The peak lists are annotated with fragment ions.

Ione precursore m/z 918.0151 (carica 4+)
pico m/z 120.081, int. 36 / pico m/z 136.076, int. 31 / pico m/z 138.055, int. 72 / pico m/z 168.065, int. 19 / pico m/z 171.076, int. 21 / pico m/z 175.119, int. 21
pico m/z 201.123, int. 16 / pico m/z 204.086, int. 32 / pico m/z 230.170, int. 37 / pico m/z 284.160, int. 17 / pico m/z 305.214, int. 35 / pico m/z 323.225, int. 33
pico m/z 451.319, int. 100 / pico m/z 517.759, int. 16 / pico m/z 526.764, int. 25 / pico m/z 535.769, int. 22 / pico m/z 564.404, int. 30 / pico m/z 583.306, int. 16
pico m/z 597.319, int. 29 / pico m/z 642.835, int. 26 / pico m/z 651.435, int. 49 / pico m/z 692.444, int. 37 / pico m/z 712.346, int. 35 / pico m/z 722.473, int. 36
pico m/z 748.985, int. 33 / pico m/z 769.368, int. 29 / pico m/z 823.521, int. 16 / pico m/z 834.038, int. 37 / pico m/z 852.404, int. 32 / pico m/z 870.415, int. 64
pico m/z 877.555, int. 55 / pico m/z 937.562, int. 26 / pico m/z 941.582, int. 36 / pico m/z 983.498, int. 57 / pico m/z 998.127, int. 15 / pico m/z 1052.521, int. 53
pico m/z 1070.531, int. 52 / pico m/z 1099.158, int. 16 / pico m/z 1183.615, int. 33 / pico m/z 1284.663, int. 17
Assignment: no confident match
Precursor neutral mass: 3668.031 Da

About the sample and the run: The sample comes from Homo sapiens. Enzyme: trypsin. Fragmentation: HCD; instrument: Orbitrap Exploris 480.